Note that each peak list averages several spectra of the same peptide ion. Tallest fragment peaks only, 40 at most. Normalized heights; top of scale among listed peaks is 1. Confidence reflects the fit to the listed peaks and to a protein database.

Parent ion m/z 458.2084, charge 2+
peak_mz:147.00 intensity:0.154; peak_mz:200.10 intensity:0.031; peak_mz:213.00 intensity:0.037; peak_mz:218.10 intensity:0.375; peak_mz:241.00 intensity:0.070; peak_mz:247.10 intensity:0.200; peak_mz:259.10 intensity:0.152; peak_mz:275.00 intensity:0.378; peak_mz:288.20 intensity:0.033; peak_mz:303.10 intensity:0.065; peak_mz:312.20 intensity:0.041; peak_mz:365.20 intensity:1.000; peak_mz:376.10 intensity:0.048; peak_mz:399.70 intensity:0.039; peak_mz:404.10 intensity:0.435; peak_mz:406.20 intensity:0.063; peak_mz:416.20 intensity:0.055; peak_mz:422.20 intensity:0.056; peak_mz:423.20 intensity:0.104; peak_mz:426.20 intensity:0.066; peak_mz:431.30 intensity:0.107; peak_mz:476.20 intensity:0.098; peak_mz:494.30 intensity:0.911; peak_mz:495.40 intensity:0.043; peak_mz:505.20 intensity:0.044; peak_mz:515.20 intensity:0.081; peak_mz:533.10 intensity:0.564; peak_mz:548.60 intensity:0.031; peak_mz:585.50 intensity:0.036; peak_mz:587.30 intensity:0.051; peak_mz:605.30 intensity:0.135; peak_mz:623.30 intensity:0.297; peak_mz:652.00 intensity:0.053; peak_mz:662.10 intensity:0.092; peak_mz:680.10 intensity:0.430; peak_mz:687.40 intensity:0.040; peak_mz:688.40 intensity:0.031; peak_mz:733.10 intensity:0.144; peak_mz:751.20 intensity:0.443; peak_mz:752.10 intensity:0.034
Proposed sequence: EYEEFAK
Confidence in the match: near certain, 99%
Chemical formula: C42H58N8O15
Matched intensity: 71%
Bonds covered: 5 of 6
Protein's organism: Schizosaccharomyces pombe
Matched peaks: 147.00 (y1) | 200.10 (y2-H2O) | 218.10 (y2) | 275.00 (b2-H2O) | 312.20 (y5++) | 365.20 (y3) | 404.10 (b3-H2O) | 422.20 (b3) | 476.20 (y4-H2O) | 494.30 (y4) | 495.40 (y4 13C) | 533.10 (b4-H2O) | 605.30 (y5-H2O) | 623.30 (y5) | 751.20 (b6-H2O) | 752.10 (b6-H2O 13C)

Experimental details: Taxonomy: Schizosaccharomyces pombe. Note that fragmentation was by CID. Fragments were measured at unit resolution, so match them within 0.5 m/z.